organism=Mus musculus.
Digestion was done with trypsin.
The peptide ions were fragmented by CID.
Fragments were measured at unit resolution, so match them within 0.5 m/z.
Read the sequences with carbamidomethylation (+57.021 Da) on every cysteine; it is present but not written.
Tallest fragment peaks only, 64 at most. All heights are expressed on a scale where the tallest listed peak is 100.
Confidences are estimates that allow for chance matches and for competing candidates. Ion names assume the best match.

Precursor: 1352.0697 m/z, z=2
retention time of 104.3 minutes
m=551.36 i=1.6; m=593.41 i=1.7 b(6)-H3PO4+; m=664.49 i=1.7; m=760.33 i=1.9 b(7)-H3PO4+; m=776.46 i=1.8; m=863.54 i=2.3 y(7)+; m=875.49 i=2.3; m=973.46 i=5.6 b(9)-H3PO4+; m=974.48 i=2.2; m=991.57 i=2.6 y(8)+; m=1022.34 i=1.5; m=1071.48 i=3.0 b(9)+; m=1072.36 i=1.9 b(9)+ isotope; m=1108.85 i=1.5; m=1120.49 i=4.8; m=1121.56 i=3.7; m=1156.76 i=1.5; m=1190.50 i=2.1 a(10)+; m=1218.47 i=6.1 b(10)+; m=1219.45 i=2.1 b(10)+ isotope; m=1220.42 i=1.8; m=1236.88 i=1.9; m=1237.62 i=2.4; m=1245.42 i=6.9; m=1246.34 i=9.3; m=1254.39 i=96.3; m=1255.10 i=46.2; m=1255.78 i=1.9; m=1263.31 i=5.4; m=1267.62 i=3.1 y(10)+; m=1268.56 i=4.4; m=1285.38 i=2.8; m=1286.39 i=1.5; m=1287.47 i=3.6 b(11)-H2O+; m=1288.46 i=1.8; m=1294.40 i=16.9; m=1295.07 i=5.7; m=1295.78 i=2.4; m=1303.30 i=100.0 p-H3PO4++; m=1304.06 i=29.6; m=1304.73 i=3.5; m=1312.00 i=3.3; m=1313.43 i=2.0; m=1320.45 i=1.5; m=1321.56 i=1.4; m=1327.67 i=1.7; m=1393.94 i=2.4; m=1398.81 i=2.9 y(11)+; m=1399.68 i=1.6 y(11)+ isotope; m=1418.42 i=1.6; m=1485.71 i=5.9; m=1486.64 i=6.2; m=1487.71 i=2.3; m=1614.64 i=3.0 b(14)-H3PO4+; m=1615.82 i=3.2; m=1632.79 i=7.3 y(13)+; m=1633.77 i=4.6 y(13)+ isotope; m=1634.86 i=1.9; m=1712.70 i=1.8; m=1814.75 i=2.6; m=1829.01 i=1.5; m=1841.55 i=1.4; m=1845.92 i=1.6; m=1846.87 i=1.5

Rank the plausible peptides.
{"[-17.0265]-QAQRGS[+79.9663]S[+79.9663]NVFSMFEQAQIQEFK": "very strong, 99%"}

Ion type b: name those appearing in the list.
b9 and b10.

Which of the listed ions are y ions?
y7, y8, y10, y11 and y13.